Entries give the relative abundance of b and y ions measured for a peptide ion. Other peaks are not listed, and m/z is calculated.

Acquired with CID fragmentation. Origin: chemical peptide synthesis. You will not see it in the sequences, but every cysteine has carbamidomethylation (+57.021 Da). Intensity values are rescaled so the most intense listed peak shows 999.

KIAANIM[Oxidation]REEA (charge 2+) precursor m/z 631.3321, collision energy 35
242.186	60	b2
313.223	50	b3
384.261	60	b4
457.766	50	b8(2+)
475.224	10	y8(2+)
498.303	30	b5
504.241	140	y4
510.743	10	y9(2+)
522.287	170	b9(2+)
567.285	50	y10(2+)
586.808	999	b10(2+)
611.388	100	b6
651.277	190	y5
758.423	50	b7
764.361	140	y6
878.404	250	y7
914.524	30	b8
949.441	260	y8
1020.478	809	y9
1043.567	20	b9
1133.562	300	y10

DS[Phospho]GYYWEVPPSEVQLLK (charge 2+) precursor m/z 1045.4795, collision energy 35
503.117	10	b4
666.181	10	b5
816.483	10	y7
852.260	30	b6
913.535	20	y8
981.303	130	b7
987.966	30	y16(2+)
1010.588	999	y9
1080.371	420	b8
1109.656	60	y10
1238.699	30	y11
1424.778	20	y12
1587.842	10	y13

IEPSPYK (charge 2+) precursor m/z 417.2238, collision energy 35
243.134	619	b2
296.160	100	y5(2+)
591.314	999	y5
720.356	20	y6

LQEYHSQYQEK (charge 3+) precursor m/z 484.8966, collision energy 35
242.150	140	b2
284.142	10	y4(2+)
336.161	20	b5(2+)
371.193	40	b3
379.677	10	b6(2+)
391.688	20	y6(2+)
404.214	50	y3
460.217	60	y7(2+)
534.256	10	b4
541.749	130	y8(2+)
567.277	160	y4
589.267	30	b9(2+)
606.270	999	y9(2+)
653.789	40	b10(2+)
670.299	340	y10(2+)
671.315	60	b5
695.336	20	y5
782.368	50	y6

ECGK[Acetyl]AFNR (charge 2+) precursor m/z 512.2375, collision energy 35
175.119	60	y1
289.162	410	y2
290.081	80	b2
339.190	30	y5(2+)
347.102	40	b3
368.160	80	b6(2+)
425.182	10	b7(2+)
436.230	619	y3
447.716	70	y7(2+)
507.267	999	y4
588.245	30	b5
677.373	40	y5
734.394	210	y6
735.313	80	b6
849.356	10	b7
894.425	30	y7

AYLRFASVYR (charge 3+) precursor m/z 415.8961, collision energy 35
175.119	10	y1
219.129	10	y3(2+)
235.108	100	b2
262.645	20	y4(2+)
326.184	30	b5(2+)
338.182	40	y2
348.192	80	b3
361.703	140	b6(2+)
371.698	10	y6(2+)
405.219	10	b7(2+)
437.251	30	y3
449.748	60	y7(2+)
454.753	10	b8(2+)
504.293	10	b4
506.290	999	y8(2+)
524.283	100	y4
587.822	50	y9(2+)
722.398	10	b6

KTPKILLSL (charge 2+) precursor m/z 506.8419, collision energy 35
219.134	168	y2
230.150	157	b2
327.203	22	b3
332.218	45	y3
341.237	22	b6(2+)
392.271	56	y7(2+)
397.779	56	b7(2+)
441.295	112	b8(2+)
442.794	45	y8(2+)
445.302	34	y4
455.298	34	b4
558.386	34	y5
568.382	56	b5
681.466	79	b6
686.481	45	y6
783.534	999	y7
794.550	191	b7
881.582	22	b8
884.582	359	y8

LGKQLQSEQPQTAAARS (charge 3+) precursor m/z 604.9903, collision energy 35
262.151	30	y2
299.208	30	b3
333.188	70	y3
334.708	30	b6(2+)
378.224	10	b7(2+)
401.214	839	y8(2+)
404.225	220	y4
427.266	60	b4
442.745	80	b8(2+)
465.244	80	y9(2+)
475.262	280	y5
506.775	450	b9(2+)
529.765	20	y10(2+)
540.350	160	b5
555.301	70	b10(2+)
573.281	190	y11(2+)
576.310	490	y6
619.330	100	b11(2+)
637.310	50	y12(2+)
668.409	330	b6
669.854	170	b12(2+)
693.852	30	y13(2+)
704.369	110	y7
705.373	70	b13(2+)
740.891	30	b14(2+)
755.441	50	b7
757.882	20	y14(2+)
801.421	999	y8
821.929	20	y15(2+)
850.440	40	y16(2+)
854.460	10	b16(2+)
884.484	190	b8
929.480	60	y9
1012.542	609	b9
1145.555	20	y11

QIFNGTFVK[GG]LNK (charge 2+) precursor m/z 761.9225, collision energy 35
242.150	130	b2
261.156	300	y2
374.240	519	y3
389.218	190	b3
431.761	70	y6(2+)
482.285	80	y7(2+)
503.261	150	b4
510.795	50	y8(2+)
560.283	110	b5
567.817	130	y9(2+)
575.306	120	b9(2+)
616.378	559	y4
631.848	270	b10(2+)
641.351	579	y10(2+)
661.330	250	b6
688.870	490	b11(2+)
697.893	999	y11(2+)
715.446	290	y5
808.399	70	b7
862.515	310	y6
907.467	270	b8
963.562	230	y7
1020.584	350	y8
1134.627	310	y9
1149.605	280	b9
1262.689	170	b10
1281.695	380	y10
1376.732	230	b11
1394.779	60	y11

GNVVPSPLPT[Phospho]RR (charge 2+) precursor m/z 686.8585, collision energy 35
271.140	330	b3
331.220	200	y2
370.208	250	b4
410.215	90	y6(2+)
453.731	679	y7(2+)
467.261	20	b5
502.258	999	y8(2+)
512.234	70	y3
551.792	180	y9(2+)
554.293	110	b6
599.803	70	b11(2+)
601.326	110	y10(2+)
609.287	280	y4
651.346	400	b7
658.348	220	y11(2+)
722.371	20	y5
764.430	90	b8
819.424	240	y6
861.483	30	b9
906.456	120	y7
1003.508	959	y8
1042.497	50	b10
1102.577	30	y9
1198.598	90	b11
1201.645	10	y10

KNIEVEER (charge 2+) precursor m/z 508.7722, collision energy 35
175.119	110	y1
243.145	40	b2
304.162	440	y2
331.161	130	y5(2+)
356.229	40	b3
357.195	30	b6(2+)
387.703	20	y6(2+)
433.204	90	y3
444.725	30	y7(2+)
485.272	60	b4
532.273	160	y4
584.340	40	b5
661.315	300	y5
713.383	280	b6
774.399	350	y6
842.425	70	b7
888.442	999	y7

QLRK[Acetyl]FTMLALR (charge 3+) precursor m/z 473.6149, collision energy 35
175.119	120	y1
199.629	480	b3(2+)
236.666	210	y4(2+)
242.150	30	b2
284.682	100	b4(2+)
288.203	160	y2
302.186	120	y5(2+)
352.710	90	y6(2+)
358.216	150	b5(2+)
359.240	639	y3
398.251	60	b3
408.740	270	b6(2+)
426.244	30	y7(2+)
472.324	20	y4
511.297	30	y8(2+)
530.802	180	b8(2+)
566.321	50	b9(2+)
568.357	200	b4
589.347	160	y9(2+)
603.365	999	y5
622.863	40	b10(2+)
645.889	50	y10(2+)
704.412	200	y6
715.425	50	b5
816.473	50	b6
851.481	10	y7
947.513	10	b7